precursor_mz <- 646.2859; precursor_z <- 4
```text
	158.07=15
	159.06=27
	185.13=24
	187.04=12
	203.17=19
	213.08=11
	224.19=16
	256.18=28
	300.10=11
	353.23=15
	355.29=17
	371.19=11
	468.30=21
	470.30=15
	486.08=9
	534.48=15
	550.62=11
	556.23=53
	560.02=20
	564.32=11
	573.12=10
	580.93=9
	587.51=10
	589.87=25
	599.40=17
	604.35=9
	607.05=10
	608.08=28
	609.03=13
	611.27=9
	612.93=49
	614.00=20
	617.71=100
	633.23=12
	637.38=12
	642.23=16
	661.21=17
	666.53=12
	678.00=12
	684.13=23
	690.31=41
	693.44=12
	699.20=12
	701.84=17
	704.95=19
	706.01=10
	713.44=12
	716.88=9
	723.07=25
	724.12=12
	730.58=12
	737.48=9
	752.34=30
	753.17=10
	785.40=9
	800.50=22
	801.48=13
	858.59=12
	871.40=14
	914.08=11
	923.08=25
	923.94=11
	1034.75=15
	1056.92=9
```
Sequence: ETSVS(ph)K(+8)EDTDHEEK(+8)ASNEDVTK(+8) (prob. 30%); or ETSVSK(+8)EDT(ph)DHEEK(+8)ASNEDVTK(+8) (prob. 30%); or ETS(ph)VSK(+8)EDTDHEEK(+8)ASNEDVTK(+8) (prob. 25%); or ET(ph)SVSK(+8)EDTDHEEK(+8)ASNEDVTK(+8) (prob. 10%)
Positional isomers that this scan does not fully resolve.
Protein: PC4 and SFRS1-interacting protein (PSIP1, O75475)
Organism: Homo sapiens
Fragment ions (first sequence): 256.18 y2 +TK(+8), 355.29 y3 +V, 470.30 y4 +D, 599.40 y5 +E, 713.44 y6 +N, 800.50 y7 +S, 871.40 y8 +A, 701.84 y12^2, 1056.92 b18^2, 1034.75 y18-98^2, 690.31 y18-98^3, 213.08 b2-18, 203.17 a2, 556.23 a5, 300.10 b3-18 or y5^2, 801.48 y7+i

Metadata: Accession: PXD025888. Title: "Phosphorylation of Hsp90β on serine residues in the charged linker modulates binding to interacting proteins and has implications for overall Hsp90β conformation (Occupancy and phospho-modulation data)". Sampled organism(s): Homo sapiens. Measurements were performed with Orbitrap Fusion as the instrument. The fragment scans are low resolution (about ±0.5 m/z).